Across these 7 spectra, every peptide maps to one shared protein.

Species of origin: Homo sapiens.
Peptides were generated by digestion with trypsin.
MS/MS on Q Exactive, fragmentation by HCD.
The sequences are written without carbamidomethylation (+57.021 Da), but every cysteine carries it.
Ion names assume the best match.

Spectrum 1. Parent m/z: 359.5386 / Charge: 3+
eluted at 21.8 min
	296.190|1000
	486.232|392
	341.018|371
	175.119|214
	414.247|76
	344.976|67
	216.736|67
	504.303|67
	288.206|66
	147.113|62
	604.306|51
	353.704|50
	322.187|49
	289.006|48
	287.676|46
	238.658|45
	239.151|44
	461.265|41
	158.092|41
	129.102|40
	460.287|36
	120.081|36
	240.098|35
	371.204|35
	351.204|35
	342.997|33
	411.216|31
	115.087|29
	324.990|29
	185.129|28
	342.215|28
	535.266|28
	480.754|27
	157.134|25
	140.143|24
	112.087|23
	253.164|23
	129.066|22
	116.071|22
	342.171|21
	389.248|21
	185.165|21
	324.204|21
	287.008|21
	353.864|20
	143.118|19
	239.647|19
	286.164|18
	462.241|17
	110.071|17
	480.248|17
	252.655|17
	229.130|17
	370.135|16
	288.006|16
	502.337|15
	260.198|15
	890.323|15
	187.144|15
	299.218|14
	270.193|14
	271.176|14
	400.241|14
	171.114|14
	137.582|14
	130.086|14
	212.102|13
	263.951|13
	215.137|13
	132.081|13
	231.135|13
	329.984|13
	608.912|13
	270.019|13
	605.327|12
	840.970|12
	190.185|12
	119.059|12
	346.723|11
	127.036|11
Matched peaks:
175.119  y1 +R
322.187  y2 +F
239.647  y3++ +R
296.190  y4++ +L
353.704  y5++ +D
411.216  y6++ +D
371.204  b3 +VRD
486.232  b4 +D
158.092  y1-NH3
461.265  y3-NH3
231.135  y3-NH3++
287.676  y4-NH3++
480.754  y7-NH3++
239.151  b2-NH3
120.081  b2-NH3++
353.864  parent-NH3+++
270.193  internal LR
112.087  Imm-R-NH3
Proposed peptide: VRDDLRFR
Reliability: very strong

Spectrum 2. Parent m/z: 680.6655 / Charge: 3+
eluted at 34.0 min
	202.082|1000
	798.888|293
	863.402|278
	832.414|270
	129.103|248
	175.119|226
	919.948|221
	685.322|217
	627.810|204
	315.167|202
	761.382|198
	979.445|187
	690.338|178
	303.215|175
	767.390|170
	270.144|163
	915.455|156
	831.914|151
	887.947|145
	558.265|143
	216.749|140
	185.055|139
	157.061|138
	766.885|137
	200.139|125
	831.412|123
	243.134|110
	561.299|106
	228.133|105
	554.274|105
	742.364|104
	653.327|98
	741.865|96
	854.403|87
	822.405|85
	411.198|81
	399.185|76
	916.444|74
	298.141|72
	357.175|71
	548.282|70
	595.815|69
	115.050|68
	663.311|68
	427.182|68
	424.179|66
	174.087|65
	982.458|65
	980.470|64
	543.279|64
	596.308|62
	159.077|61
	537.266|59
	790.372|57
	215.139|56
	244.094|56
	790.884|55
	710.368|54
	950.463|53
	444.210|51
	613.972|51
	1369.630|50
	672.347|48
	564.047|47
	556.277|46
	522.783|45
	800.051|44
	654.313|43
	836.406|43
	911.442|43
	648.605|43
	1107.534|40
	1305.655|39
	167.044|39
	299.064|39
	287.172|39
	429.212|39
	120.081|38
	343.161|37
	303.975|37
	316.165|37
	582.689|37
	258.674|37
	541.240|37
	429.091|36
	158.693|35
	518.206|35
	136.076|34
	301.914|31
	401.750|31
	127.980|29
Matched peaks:
175.119  y1 +R
303.215  y2 +K
561.299  y4 +EE
690.338  y5 +E
761.382  y6 +A
832.414  y7 +A
979.445  y8 +M[Oxidation]
1107.534  y9 +K
554.274  y9++
627.810  y10++ +F
1369.630  y11 +D
685.322  y11++
741.865  y12++ +I
798.888  y13++ +N
863.402  y14++ +E
919.948  y15++ +L
202.082  b2 +SN
315.167  b3 +L
444.210  b4 +E
543.279  y4-H2O
915.455  y8-CH4SO
595.815  y10-CH4SO++
766.885  y13-CH4SO++
790.372  y13-NH3++
831.412  y14-CH4SO++
854.403  y14-H2O++
887.947  y15-CH4SO++
911.442  y15-NH3++
185.055  b2-NH3
298.141  b3-NH3
427.182  b4-NH3
653.327  b6-H2O
654.313  b6-NH3
174.087  a2
287.172  a3
200.139  internal NL-CO
215.139  internal LE-CO
228.133  internal NL
243.134  internal LE
244.094  internal EN
343.161  internal NID
357.175  internal NLE
120.081  Imm-F
742.364  y12++ 13C
767.390  y13-CH4SO++ 13C
831.914  y14-CH4SO++ 13C
Proposed peptide: SNLENIDFKM[Oxidation]AAEEEKR
Reliability: very strong

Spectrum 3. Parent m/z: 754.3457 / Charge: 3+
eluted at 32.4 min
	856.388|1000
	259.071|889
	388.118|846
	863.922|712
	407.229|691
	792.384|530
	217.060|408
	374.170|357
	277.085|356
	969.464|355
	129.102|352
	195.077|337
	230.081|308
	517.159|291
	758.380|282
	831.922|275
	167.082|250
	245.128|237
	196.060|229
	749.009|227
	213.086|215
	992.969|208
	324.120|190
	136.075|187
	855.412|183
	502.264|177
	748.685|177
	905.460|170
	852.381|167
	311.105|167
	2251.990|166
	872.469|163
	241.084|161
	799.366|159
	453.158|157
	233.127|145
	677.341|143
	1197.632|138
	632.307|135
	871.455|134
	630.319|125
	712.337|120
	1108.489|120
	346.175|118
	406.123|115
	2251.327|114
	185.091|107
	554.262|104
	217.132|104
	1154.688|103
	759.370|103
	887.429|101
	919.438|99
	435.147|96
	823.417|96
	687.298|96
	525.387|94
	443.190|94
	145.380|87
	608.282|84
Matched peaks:
407.229  y3 +PYK
554.262  y4 +M[Oxidation]
712.337  y6 +SA
799.366  y7 +S
856.388  y8 +G
969.464  y9 +I
677.341  y12++ +KQQ
863.922  y15++ +PFE
992.969  y17++ +EE
277.085  b2 +EM[Oxidation]
406.123  b3 +E
129.102  y1-H2O
608.282  y5-NH3
792.384  y8-CH4SO
831.922  y15-CH4SO++
855.412  y15-NH3++
919.438  y16-H2O++
213.086  b2-CH4SO
259.071  b2-H2O
388.118  b3-H2O
517.159  b4-H2O
217.132  internal PF-CO
245.128  internal PF
374.170  internal EPF
502.264  internal PFEK
630.319  internal PFEKQ
758.380  internal PFEKQQ
136.075  Imm-Y
Proposed peptide: EM[Oxidation]EEPFEKQQIGSSAM[Oxidation]PYK
Reliability: very strong

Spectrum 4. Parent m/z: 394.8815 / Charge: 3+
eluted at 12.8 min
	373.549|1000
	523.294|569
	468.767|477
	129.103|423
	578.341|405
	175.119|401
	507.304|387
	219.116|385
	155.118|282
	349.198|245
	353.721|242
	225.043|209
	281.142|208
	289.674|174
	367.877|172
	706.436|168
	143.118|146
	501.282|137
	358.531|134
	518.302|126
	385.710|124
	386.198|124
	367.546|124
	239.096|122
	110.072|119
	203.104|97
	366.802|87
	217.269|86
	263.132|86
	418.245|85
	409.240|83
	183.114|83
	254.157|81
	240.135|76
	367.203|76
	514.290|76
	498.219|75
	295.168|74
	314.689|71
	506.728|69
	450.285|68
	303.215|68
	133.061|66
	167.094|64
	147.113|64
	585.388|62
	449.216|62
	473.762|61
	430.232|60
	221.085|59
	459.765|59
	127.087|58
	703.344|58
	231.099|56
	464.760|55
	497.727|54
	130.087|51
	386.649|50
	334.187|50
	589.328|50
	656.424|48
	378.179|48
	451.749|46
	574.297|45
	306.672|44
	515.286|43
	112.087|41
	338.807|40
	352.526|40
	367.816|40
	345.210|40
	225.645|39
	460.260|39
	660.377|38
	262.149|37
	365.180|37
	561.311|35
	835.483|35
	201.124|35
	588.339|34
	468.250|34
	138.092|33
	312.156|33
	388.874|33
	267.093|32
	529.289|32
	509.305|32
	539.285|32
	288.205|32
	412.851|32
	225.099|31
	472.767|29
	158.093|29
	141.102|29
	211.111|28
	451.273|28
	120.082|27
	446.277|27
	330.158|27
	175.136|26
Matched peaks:
175.119  y1 +R
303.215  y2 +K
450.285  y3 +F
225.645  y3++
507.304  y4 +G
254.157  y4++
578.341  y5 +A
289.674  y5++
706.436  y6 +K
353.721  y6++
835.483  y7 +E
418.245  y7++
468.767  y8++ +T
518.302  y9++ +V
158.093  y1-NH3
561.311  y5-NH3
345.210  y6-NH3++
409.240  y7-H2O++
459.765  y8-H2O++
183.114  b2-CH4SO
330.158  b6-NH3++
219.116  a2
373.549  parent-CH4SO+++
430.232  internal TEKA
112.087  Imm-R-NH3
120.082  Imm-F
Proposed peptide: M[Oxidation]VTEKAGFKR
Reliability: very strong

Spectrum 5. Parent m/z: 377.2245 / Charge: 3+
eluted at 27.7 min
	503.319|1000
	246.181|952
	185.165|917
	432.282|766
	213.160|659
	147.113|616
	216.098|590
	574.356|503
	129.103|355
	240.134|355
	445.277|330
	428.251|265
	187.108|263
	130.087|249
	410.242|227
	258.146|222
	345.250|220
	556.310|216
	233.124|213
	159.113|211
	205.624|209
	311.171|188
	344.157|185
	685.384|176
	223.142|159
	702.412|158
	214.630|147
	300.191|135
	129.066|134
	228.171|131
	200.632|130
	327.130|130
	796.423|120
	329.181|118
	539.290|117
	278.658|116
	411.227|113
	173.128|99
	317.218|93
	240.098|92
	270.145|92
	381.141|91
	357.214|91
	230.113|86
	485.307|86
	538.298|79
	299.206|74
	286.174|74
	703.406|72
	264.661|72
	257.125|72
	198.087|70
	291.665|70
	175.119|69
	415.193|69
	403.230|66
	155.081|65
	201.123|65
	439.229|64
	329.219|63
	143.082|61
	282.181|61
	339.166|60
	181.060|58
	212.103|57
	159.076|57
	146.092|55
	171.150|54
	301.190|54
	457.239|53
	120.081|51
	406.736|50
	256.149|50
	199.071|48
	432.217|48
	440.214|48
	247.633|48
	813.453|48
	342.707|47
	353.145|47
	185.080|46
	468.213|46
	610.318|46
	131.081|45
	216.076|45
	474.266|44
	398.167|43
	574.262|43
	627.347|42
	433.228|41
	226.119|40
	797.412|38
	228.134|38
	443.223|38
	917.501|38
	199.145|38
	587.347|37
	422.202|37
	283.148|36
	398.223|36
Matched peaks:
147.113  y1 +K
246.181  y2 +V
345.250  y3 +V
173.128  y3++
432.282  y4 +S
503.319  y5 +A
574.356  y6 +A
702.412  y7 +Q
917.501  y9 +SQ
213.160  b2 +VL
300.191  b3 +S
428.251  b4 +Q
556.310  b5 +Q
627.347  b6 +A
129.103  y1-H2O
130.087  y1-NH3
228.171  y2-H2O
485.307  y5-H2O
685.384  y7-NH3
342.707  y7-H2O++
813.453  y8-NH3
406.736  y8-H2O++
282.181  b3-H2O
410.242  b4-H2O
411.227  b4-NH3
538.298  b5-H2O
610.318  b6-NH3
185.165  a2
131.081  internal AS-CO
143.082  internal AA
159.076  internal AS
159.113  internal SV-CO
171.150  internal VV-CO
187.108  internal SV
198.087  internal SQ-H2O
199.145  internal VV
201.123  internal LS
212.103  internal AAS-H2O
216.098  internal SQ
230.113  internal AAS
240.134  internal ASV-H2O
257.125  internal QQ
258.146  internal ASV
286.174  internal SVV
311.171  internal LSQ-H2O
329.181  internal LSQ
344.157  internal SQQ
357.214  internal ASVV
415.193  internal SQQA
457.239  internal LSQQ
Proposed peptide: VLSQQAASVVK
Reliability: very strong

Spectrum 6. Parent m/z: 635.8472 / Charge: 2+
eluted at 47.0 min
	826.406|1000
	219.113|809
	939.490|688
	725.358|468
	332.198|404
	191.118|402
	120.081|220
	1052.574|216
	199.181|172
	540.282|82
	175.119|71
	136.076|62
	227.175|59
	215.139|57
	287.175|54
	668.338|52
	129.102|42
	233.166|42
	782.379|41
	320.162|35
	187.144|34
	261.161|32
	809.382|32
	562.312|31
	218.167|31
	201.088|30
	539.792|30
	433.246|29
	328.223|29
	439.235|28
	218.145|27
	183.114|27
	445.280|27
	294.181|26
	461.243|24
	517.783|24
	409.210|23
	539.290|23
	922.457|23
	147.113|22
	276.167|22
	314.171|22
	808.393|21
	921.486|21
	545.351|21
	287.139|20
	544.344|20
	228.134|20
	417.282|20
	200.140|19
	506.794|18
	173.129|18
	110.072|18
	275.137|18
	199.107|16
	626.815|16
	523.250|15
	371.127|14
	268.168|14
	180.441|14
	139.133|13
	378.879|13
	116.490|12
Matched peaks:
175.119  y1 +R
276.167  y2 +T
439.235  y3 +Y
540.282  y4 +T
668.338  y5 +Q
725.358  y6 +G
826.406  y7 +T
939.490  y8 +I
1052.574  y9 +I
219.113  b2 +AF
332.198  b3 +I
445.280  b4 +I
523.250  y4-NH3
808.393  y7-H2O
809.382  y7-NH3
921.486  y8-H2O
922.457  y8-NH3
461.243  y8-H2O++
517.783  y9-H2O++
191.118  a2
187.144  internal IT-CO
199.181  internal II-CO
215.139  internal IT
227.175  internal II
233.166  internal FI-CO
261.161  internal FI
328.223  internal IIT
120.081  Imm-F
136.076  Imm-Y
Proposed peptide: AFIITGQTYTR
Reliability: very strong

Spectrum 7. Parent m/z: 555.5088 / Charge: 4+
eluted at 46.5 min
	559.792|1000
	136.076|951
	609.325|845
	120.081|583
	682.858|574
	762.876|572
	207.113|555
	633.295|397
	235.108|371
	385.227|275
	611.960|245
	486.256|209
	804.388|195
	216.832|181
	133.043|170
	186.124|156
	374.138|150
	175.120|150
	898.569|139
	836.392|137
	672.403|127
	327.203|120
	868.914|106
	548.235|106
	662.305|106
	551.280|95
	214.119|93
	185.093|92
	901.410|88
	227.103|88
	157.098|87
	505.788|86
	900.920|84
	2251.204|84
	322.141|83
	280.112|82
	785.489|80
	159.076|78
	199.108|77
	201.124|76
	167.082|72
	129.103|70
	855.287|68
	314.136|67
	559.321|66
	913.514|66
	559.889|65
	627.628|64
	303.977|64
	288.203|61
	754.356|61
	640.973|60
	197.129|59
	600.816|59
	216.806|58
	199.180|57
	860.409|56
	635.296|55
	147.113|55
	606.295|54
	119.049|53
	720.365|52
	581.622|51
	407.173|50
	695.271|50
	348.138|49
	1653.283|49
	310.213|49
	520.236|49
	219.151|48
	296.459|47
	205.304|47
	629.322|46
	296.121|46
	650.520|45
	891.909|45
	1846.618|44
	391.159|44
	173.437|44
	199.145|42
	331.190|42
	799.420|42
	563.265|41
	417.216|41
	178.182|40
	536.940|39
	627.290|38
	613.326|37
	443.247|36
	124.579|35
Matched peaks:
175.120  y1 +R
385.227  y5++
486.256  y7++ +SD
559.792  y8++ +F
609.325  y9++ +V
682.858  y10++ +F
762.876  y11++ +C
836.392  y12++ +M[Oxidation]
900.920  y13++ +E
633.295  y14+++ +P
662.305  y15+++ +S
235.108  b2 +YA
322.141  b3 +S
548.235  b5 +PE
695.271  b6 +M[Oxidation]
551.280  y8-NH3++
600.816  y9-NH3++
754.356  y11-NH3++
804.388  y12-CH4SO++
868.914  y13-CH4SO++
891.909  y13-H2O++
207.113  a2
157.098  internal SP-CO
159.076  internal AS
167.082  internal SP-H2O
185.093  internal SP
199.108  internal PE-CO
227.103  internal PE
314.136  internal SPE
374.138  internal PEM[Oxidation]
407.173  internal CFV
120.081  Imm-F
133.043  Imm-C(cam)
136.076  Imm-Y
Proposed peptide: YASPEM[Oxidation]CFVFSDRYKFR
Reliability: very strong
Likely interfering peptide: NVLIIGAGGVAK, 2+, precursor 556.35. Ions: y1 147.113, b2 214.119, b3 327.203, y7 559.321, y8 672.403, y9 785.489, y10 898.569

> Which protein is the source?
Adenylosuccinate lyase (ADSL, P30566).

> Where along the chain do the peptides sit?
YASPEMCFVFSDRYKFR (21-37), SNLENIDFKMAAEEEKR (67-83), VRDDLRFR (189-196), MVTEKAGFKR (225-234), AFIITGQTYTR (235-245), EMEEPFEKQQIGSSAMPYK (277-295), VLSQQAASVVK (405-415).

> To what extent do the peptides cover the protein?
Out of 484 residues, 93; that is 19%.